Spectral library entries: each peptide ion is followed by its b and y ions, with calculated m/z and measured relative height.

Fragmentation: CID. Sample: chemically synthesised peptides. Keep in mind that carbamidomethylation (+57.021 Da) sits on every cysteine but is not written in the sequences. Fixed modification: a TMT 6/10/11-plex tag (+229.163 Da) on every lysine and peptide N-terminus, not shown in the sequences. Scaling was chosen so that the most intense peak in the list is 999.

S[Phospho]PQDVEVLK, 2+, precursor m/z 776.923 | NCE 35
359.239;10 "y4^2"
376.276;220 "y1"
397.169;230 "b1"
489.360;160 "y2"
530.316;30 "y7^2"
578.842;10 "y8^2"
588.428;500 "y3"
622.280;50 "b3"
717.471;180 "y4"
737.307;999 "b4"
816.539;430 "y5"
836.375;70 "b5"
931.566;70 "y6"
965.418;50 "b6"
1059.625;10 "y7"
1064.486;80 "b7"
1156.677;629 "y8"
1177.570;70 "b8"

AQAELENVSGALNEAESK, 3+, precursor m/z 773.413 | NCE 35
296.679;34 "y3^2"
301.207;34 "b1"
376.276;999 "y1"
429.266;34 "b2"
463.308;457 "y2"
500.303;34 "b3"
574.311;68 "y9^2"
592.350;186 "y3"
629.346;68 "b4"
663.387;305 "y4"
667.362;34 "y11^2"
724.383;254 "y12^2"
742.430;576 "b5"
792.430;135 "y5"
845.446;51 "y14^2"
871.472;186 "b6"
906.473;254 "y6"
909.968;51 "y15^2"
945.486;34 "y16^2"
985.515;85 "b7"
1009.516;85 "y17^2"
1019.557;85 "y7"
1084.584;237 "b8"
1090.594;34 "y8"
1147.616;51 "y9"
1171.616;169 "b9"
1228.637;34 "b10"
1234.648;51 "y10"
1299.674;135 "b11"
1412.758;85 "b12"

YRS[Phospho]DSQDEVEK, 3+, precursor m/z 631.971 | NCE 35
188.642;10 "y1^2"
275.171;50 "b2^2"
358.670;100 "b3^2"
367.218;410 "y4^2"
376.276;639 "y1"
393.234;20 "b1"
416.184;370 "b4^2"
459.700;90 "b5^2"
488.761;30 "y6^2"
505.318;410 "y2"
523.729;200 "b6^2"
532.277;490 "y7^2"
549.335;60 "b2"
581.242;999 "b7^2"
589.791;240 "y8^2"
604.387;519 "y3"
645.764;460 "b8^2"
673.290;70 "y9^2"
695.298;380 "b9^2"
716.333;130 "b3"
733.429;549 "y4"
759.819;170 "b10^2"
831.360;80 "b4"
848.456;230 "y5"
918.392;20 "b5"
976.515;90 "y6"
1046.451;50 "b6"
1063.547;200 "y7"
1161.478;20 "b7"
1178.574;30 "y8"